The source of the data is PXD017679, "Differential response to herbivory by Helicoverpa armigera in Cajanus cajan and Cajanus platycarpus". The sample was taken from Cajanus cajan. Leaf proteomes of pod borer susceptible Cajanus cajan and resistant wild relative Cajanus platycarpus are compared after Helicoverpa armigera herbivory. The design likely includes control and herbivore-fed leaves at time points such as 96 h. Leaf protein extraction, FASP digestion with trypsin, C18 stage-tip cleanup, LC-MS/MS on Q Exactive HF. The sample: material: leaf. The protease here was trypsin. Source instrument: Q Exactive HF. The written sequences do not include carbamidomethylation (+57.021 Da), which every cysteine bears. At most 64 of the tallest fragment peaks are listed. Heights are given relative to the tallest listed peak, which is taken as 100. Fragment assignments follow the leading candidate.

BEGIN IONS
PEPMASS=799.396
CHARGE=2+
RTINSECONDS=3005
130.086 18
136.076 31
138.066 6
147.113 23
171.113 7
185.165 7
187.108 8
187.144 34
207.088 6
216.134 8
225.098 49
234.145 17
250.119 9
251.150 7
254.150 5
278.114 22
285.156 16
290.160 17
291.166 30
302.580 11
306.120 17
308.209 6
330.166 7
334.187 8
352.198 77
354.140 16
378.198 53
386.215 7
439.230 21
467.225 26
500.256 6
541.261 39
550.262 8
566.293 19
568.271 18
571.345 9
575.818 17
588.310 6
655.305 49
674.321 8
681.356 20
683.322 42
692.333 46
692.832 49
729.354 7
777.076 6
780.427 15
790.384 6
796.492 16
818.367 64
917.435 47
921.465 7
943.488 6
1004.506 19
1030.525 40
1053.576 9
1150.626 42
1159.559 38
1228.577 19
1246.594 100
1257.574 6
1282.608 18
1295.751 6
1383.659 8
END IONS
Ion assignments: 130.086 (y1-NH3); 136.076 (imm. Y); 147.113 (y1); 187.144 (a2); 207.088 (int(HS-H2O)); 216.134 (y2-H2O); 225.098 (int(HS)); 234.145 (y2); 250.119 (int(YN-CO)); 251.150 (int(LH)); 278.114 (int(YN)); 291.166 (y3); 330.166 (int(SEL)); 334.187 (b3-H2O); 352.198 (b3); 354.140 (int(HSE)); 378.198 (y4); 439.230 (b4); 467.225 (int(LHSE)); 541.261 (y5); 550.262 (b5-H2O); 568.271 (b5); 655.305 (y6); 674.321 (b12-NH3++); 681.356 (b6); 683.322 (y12-H2O++); 692.333 (y12++); 692.832 (y12++ 13C); 780.427 (b7); 790.384 (precursor-H2O++); 818.367 (y7); 917.435 (y8); 943.488 (b8); 1030.525 (y9); 1159.559 (y10); 1228.577 (y11-H2O); 1246.594 (y11); 1383.659 (y12)
Proposed sequence: TLHSELVYNYSGSK
Confidence in the match: very high
Other candidates: -
PTMs: none; Calculated mass: 1596.7784 Da; Intensity explained: 78%; Observed mass: 1596.777 Da